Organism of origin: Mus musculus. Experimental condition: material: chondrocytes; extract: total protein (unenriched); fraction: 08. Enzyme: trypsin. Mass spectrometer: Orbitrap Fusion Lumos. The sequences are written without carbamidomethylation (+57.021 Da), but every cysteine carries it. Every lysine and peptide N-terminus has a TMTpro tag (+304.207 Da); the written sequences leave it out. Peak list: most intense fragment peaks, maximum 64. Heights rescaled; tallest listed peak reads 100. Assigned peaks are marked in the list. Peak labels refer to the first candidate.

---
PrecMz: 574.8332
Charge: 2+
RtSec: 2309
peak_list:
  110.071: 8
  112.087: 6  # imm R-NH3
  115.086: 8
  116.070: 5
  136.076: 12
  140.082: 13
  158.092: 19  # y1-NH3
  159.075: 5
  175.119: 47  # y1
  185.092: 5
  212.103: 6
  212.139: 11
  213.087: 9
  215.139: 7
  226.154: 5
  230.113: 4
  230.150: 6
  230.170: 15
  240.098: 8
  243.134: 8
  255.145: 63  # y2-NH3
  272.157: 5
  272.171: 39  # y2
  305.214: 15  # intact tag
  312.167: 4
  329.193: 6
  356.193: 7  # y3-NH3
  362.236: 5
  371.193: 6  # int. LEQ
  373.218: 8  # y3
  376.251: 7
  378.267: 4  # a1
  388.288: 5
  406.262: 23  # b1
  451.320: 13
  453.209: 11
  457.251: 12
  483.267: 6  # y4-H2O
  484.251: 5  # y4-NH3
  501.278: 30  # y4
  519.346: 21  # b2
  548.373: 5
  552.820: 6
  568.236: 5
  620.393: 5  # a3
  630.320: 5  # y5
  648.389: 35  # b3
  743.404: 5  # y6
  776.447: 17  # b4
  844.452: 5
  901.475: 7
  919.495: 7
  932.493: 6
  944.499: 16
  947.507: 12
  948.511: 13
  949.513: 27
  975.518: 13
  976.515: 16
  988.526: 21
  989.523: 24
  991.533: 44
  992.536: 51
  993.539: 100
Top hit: TLEQTPR
Probability correct: 99%
Mods: only the fixed ones
Share of listed intensity explained: 39%
Backbone bonds with an ion: 6 of 6
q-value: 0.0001
Taxon: Mus musculus
Order taken from the database: none